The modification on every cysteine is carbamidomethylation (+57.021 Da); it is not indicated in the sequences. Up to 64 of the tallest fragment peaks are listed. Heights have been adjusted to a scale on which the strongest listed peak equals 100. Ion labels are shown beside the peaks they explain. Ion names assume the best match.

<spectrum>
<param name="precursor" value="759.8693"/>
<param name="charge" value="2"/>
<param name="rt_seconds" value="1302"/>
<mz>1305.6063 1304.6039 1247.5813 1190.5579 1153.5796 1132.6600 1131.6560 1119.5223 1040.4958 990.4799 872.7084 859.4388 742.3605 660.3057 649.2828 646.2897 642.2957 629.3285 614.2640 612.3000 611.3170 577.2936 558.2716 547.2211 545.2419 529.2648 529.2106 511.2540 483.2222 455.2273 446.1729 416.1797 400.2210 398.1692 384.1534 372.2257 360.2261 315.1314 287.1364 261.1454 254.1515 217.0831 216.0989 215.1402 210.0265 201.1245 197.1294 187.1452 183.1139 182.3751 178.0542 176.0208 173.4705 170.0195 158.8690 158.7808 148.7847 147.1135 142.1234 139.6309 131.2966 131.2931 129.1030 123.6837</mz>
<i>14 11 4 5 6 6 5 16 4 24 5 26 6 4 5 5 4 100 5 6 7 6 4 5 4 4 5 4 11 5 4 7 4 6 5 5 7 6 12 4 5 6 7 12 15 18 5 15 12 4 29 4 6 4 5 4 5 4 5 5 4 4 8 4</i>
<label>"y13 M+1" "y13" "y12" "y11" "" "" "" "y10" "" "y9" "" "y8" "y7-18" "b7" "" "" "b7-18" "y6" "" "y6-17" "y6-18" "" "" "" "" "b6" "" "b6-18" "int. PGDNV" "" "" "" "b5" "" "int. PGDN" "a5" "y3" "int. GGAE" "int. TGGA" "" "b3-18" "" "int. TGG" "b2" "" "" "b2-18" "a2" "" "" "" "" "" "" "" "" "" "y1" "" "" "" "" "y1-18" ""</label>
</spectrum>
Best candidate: LTGGAEMVMPGDNVK [99%]
Theoretical neutral mass: 1517.7218 Da
Cleavages seen: 9 of 14
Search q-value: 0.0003
Observed mass: 1517.724 Da
Peptide ends: one end was not made by the enzyme

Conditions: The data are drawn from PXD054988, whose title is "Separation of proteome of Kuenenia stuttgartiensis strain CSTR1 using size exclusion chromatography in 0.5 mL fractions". Sample species: Candidatus Kuenenia stuttgartensis. Cell extract of the anammox bacterium Kuenenia stuttgartiensis strain CSTR1 was separated by size exclusion chromatography into 0.5 mL fractions. Each fraction and the crude extract were analysed by shotgun proteomics to map protein elution profiles. The sample: run type: fraction series; strain: CSTR1; material: cell extract; extract: size exclusion fraction F18 (0.5 mL); fraction: F18. Proteolysis: trypsin. Tandem mass spectra were obtained on Orbitrap Fusion by means of HCD fragmentation.